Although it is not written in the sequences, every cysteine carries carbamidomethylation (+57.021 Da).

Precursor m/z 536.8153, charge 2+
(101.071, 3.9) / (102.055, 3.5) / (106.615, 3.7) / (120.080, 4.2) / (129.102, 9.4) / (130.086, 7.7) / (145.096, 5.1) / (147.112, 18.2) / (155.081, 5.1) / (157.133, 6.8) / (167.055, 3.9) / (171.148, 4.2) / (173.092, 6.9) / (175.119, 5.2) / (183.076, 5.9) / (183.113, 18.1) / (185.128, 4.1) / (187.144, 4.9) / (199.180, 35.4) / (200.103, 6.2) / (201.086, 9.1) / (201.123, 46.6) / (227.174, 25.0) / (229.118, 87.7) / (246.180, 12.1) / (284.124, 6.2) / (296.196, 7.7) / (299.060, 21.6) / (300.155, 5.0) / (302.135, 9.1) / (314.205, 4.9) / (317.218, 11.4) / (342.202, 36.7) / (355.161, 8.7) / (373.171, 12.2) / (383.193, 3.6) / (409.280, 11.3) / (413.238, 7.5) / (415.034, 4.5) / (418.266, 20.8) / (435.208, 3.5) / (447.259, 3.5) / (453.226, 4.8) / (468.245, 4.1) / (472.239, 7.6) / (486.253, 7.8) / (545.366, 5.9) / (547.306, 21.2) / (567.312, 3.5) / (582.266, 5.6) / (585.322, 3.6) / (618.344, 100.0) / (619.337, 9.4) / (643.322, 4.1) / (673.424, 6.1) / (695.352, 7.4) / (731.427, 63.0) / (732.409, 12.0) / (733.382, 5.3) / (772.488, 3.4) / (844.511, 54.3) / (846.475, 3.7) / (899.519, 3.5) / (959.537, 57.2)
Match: IDLLAETAVK (confidence 99%)
Mods: none
Formula: C48H85N11O16
Monoisotopic mass: 1071.6176 Da
Precursor mass error: -1.4 ppm
Matched intensity: 76%
Order taken from the database: none
Labelled peaks: imm. E = 102.055 | y1-H2O = 129.102 | y1-NH3 = 130.086 | int(TA-CO) = 145.096 | y1 = 147.112 | int(TA-H2O) = 155.081 | int(LA-CO) = 157.133 | int(TA) = 173.092 | int(AE-H2O) = 183.076 | int(LA) = 185.128 | int(LL-CO) = 199.180 | int(AE) = 201.086 | a2 = 201.123 | int(LL) = 227.174 | b2 = 229.118 | y2 = 246.180 | int(AET-H2O) = 284.124 | int(AET) = 302.135 | a3 = 314.205 | y3 = 317.218 | b3 = 342.202 | int(AETA) = 373.171 | int(DLLA) = 413.238 | y4 = 418.266 | y5 = 547.306 | y6 = 618.344 | y7 = 731.427 | y8 = 844.511 | y9 = 959.537

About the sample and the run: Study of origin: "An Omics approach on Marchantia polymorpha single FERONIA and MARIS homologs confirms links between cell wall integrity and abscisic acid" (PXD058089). This one is from Marchantia polymorpha. Experimental condition: run type: fraction series; material: thallus with rhizoids; pooled conditions: Tak-1, Tak-2, Mpfer-1, Mpmri-1; extract: strong cation exchange fractionation; fraction: SCX fraction 6. Protease used: trypsin. The measurements used Q Exactive Plus as the mass spectrometer and HCD for fragmentation.